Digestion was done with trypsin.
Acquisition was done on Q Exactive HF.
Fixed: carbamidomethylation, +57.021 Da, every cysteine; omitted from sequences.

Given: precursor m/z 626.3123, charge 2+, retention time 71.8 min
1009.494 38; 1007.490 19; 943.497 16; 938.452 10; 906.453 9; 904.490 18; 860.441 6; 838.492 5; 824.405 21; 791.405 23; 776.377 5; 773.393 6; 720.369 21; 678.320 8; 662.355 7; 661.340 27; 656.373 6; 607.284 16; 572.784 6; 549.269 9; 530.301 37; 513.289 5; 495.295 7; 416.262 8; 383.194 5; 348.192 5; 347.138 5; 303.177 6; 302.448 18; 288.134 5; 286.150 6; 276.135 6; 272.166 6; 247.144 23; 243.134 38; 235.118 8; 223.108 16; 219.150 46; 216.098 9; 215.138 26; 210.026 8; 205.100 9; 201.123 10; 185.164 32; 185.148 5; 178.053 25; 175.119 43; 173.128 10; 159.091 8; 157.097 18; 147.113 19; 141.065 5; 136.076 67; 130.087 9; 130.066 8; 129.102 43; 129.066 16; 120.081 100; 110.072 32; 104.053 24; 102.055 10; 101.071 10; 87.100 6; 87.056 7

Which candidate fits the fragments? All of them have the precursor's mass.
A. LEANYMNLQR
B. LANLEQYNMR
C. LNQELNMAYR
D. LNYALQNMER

The answer is A, LEANYMNLQR.

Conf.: confident
Fragment ions: imm N at 87.06, imm Q at 101.07, imm E at 102.06, imm M at 104.05, imm Y at 136.08, y1 at 175.12, a2 at 215.14, b2 at 243.13, y2-NH3 at 286.15, y2 at 303.18, y3 at 416.26, y4 at 530.30, y5 at 661.34, y6 at 824.41, y7 at 938.45, y8 at 1009.49